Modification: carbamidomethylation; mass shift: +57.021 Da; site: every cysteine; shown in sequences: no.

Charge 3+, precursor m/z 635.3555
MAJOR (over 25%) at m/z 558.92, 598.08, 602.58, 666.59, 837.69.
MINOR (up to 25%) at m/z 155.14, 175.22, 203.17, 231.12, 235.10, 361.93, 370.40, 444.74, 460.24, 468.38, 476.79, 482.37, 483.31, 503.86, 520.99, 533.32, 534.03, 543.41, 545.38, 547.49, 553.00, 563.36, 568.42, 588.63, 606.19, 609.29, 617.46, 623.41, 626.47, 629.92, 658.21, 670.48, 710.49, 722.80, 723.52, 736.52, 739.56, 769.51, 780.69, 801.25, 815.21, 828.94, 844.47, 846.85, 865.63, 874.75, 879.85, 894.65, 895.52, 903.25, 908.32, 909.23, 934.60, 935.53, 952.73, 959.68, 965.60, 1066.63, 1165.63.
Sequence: VMNDLHEIGGVPVVLRR 0.99
Formula: C83H142N26O23S; Monoisotopic mass: 1903.0462 Da; Matched intensity: 62%; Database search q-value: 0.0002; Neutral mass: 1903.045 Da
Labelled peaks:
mz,ion
175.22,y1
203.17,a2
231.12,b2
370.40,y6^2
460.24,b4
476.79,b8^2 or y9^2
520.99,y14^3
533.32,y10^2
543.41,y4
558.92,y15^3
598.08,y11^2
602.58,y16^3
666.59,y12^2
710.49,b6
739.56,y6
780.69,y14^2
837.69,y15^2
865.63,b16^2
903.25,y16^2
935.53,b8-NH3 or y9-NH3
1066.63,b10
1165.63,b11

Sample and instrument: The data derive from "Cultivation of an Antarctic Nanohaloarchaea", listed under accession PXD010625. The protease used was trypsin. The peptides were measured on Orbitrap Fusion Lumos. Fragments were measured at unit resolution, so match them within 0.5 m/z.